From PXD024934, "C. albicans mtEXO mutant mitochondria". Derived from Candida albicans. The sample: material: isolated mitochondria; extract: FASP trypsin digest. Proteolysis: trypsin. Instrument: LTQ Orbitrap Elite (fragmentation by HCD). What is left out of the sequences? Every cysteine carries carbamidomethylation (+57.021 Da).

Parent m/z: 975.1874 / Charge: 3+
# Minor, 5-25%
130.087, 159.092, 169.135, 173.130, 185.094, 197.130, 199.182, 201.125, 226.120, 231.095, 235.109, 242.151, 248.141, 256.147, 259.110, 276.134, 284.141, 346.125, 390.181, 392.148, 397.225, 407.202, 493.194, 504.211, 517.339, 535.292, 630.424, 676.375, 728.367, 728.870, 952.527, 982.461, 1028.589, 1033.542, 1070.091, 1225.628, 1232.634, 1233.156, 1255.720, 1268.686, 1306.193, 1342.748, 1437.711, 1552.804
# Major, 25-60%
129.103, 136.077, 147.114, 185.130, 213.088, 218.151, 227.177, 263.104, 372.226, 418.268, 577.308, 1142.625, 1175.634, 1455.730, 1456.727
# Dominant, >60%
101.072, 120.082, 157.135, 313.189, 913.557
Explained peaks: {"147.114": "y1", "218.151": "y2", "418.268": "y4", "517.339": "y5", "630.424": "y6", "913.557": "y8", "1028.589": "y9", "1142.625": "y10", "1255.720": "y11", "1175.634": "y21^2+", "1306.193": "y23^2+", "185.130": "b2", "313.189": "b3", "129.103": "y1-H2O", "130.087": "y1-NH3", "201.125": "y2-NH3", "157.135": "a2", "185.094": "internal PD-CO", "199.182": "internal LL-CO", "213.088": "internal PD", "227.177": "internal LL", "242.151": "internal LQ", "248.141": "internal QF-CO", "256.147": "internal PW-CO", "276.134": "internal QF", "284.141": "internal PW", "390.181": "internal QFN", "397.225": "internal PWL", "101.072": "imm. Q", "120.082": "imm. F", "159.092": "imm. W"}
Proposed sequence: ALQFNPDNRPTATELLNDPWLVSIAK [99%]
Molecular formula: C132H207N35O40 | Calculated monoisotopic mass: 2922.5240 Da | Bonds covered: 12 of 25 | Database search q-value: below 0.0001 | Stretches of unproven order: A1-L2, F4-N5, P6-L15, P19-W20, S23-I24